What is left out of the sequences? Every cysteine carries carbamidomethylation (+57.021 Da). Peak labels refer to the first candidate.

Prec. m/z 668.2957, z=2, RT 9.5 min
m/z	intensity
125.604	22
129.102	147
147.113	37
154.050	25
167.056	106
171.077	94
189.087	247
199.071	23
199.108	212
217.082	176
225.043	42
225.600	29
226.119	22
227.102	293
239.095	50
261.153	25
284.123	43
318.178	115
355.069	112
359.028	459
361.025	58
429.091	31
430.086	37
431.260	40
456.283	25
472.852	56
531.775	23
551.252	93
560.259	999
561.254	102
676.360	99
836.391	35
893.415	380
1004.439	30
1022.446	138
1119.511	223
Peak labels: y1 at 147.113; y2 at 261.153; y3 at 318.178; y4 at 431.260; y7 at 676.360; y8 at 836.391; y9 at 893.415; y10 at 1022.446; y11 at 1119.511; y11(2+) at 560.259; b2 at 217.082; y1-H2O at 129.102; y10-H2O at 1004.439; y11-H2O(2+) at 551.252; b2-H2O at 199.071; a2 at 189.087; EP-CO internal at 199.108; EP internal at 227.102; PEG internal at 284.123
Best hit: SEPEGCSGTIGNK (confidence 0.99)
PTMs: only the fixed ones
Formula: C52H86N16O23S
Theoretical neutral mass: 1334.5772 Da
Precursor error: -0.3 ppm
Bond coverage: 9 of 12
Protein match: Centrosome-associated protein ALMS1 (ALMS1, Q8TCU4)
Species: Homo sapiens
Neutral mass: 1334.577 Da

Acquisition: Sample source (organism): Homo sapiens. Sample details: material: ejaculated spermatozoa. Digested with trypsin. MS2 fragmentation method: HCD.